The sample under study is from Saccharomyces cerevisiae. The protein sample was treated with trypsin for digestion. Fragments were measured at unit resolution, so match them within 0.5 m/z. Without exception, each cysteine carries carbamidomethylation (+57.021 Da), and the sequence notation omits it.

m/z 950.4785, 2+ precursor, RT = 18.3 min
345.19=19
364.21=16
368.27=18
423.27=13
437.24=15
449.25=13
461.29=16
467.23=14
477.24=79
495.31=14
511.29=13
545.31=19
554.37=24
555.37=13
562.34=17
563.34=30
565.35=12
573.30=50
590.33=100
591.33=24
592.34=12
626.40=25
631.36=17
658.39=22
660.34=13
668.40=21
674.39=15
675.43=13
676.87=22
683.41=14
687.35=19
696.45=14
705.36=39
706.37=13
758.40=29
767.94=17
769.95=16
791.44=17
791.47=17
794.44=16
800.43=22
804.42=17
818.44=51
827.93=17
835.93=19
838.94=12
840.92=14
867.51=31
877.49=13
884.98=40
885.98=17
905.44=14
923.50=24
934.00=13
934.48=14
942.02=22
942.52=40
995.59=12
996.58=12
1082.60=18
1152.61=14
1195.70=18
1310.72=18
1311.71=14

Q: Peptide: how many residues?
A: The peptide has 18 residues.

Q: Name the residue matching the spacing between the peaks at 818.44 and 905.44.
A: For a gap of 87.00, the match is serine (S), with residue mass 87.03.

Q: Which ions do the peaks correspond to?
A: y3 368.27; y4 467.23; y5 554.37; y7 696.45; y9 867.51; y10 995.59; y11 1082.60; y12 1195.70; y13 1310.72; b4 477.24; b5 590.33; b6 705.36; b7 818.44; b8 905.44; b17++ 884.98; b3-H2O 345.19; b5-NH3 573.30; b6-H2O 687.35; b7-H2O 800.43; a5 562.34; a8 877.49; a4 or y4-H2O 449.25; b5 isotope 591.33; b6 isotope 706.37; y13 isotope 1311.71

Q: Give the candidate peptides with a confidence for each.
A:
* FSQNIDLSQGNAASVHVL	0.99

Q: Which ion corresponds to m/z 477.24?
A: The annotation at m/z 477.24 is b4, which stands for the first 4 residues (FSQN), charge 1+.

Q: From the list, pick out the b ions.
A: b4, b5, b6, b7, b8 and b17.

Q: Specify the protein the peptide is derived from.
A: Vacuolar membrane protease (PFF1, P38244), residues 726 to 743.